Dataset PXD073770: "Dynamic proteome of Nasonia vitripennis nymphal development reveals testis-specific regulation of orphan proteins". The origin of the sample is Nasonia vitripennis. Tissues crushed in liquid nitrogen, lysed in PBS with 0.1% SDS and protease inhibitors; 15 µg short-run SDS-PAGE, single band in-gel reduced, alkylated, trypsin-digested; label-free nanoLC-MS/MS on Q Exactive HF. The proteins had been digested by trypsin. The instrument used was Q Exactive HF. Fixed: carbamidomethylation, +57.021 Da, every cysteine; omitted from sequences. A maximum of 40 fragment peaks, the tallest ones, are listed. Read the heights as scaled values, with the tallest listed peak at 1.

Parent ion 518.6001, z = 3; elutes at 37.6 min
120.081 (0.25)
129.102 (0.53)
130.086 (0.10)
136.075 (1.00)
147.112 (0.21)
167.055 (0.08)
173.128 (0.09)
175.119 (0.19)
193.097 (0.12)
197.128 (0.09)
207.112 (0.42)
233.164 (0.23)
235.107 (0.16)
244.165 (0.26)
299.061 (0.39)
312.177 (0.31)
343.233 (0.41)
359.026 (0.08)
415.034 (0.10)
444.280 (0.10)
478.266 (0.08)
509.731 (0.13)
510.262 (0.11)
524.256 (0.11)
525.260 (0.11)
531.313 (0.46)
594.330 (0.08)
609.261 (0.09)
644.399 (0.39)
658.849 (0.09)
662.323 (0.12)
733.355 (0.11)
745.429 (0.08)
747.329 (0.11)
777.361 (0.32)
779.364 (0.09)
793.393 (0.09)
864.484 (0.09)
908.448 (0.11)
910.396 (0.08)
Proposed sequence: MKETAEGYLSTPVK 99%
Chemical formula: C68H112N16O23S; Theoretical neutral mass: 1552.7807 Da; Mass error: -1.4 ppm; Bonds covered: 7 of 13; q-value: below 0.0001; Protein match: Heat shock 70 kDa protein cognate 5 (A0A7M7LL53); Location: 179-192; Taxon: Nasonia vitripennis; Observed mass: 1552.778 Da
Fragment matches: 147.112 = y1, 343.233 = y3, 444.280 = y4, 531.313 = y5, 644.399 = y6, 864.484 = y8, 747.329 = b7, 910.396 = b8, 129.102 = y1-H2O, 130.086 = y1-NH3, 136.075 = immonium Y